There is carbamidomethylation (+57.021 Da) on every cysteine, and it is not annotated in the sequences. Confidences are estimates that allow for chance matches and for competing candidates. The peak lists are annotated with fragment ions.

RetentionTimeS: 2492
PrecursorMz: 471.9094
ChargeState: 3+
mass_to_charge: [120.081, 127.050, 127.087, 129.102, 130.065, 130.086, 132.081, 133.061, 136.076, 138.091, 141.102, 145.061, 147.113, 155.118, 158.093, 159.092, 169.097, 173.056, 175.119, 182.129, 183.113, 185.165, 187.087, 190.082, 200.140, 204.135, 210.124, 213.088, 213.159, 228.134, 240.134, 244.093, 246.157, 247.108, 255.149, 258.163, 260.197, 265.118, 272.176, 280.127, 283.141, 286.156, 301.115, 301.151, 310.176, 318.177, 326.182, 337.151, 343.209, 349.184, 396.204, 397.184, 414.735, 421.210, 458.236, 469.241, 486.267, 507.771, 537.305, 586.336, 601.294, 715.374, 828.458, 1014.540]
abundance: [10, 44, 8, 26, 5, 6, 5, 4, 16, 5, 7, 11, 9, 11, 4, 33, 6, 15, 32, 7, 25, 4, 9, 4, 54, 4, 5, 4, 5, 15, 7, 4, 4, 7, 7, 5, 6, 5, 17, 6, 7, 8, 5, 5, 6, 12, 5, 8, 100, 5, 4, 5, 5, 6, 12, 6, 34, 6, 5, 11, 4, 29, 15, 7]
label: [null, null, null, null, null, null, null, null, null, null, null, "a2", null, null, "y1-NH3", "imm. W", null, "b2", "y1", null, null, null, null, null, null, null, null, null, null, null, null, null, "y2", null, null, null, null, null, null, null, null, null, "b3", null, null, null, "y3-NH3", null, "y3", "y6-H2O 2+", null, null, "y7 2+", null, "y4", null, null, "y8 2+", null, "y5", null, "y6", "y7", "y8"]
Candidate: GDQVWIEKDPAR
P(correct): 99%
Modifications: none
Molecular formula: C62H96N18O20
Precursor error: +1.1 ppm
Matched intensity: 39%
Bonds covered: 10 of 11
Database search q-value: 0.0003

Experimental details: The protease here was trypsin. Recorded with HCD fragmentation (instrument: Q Exactive).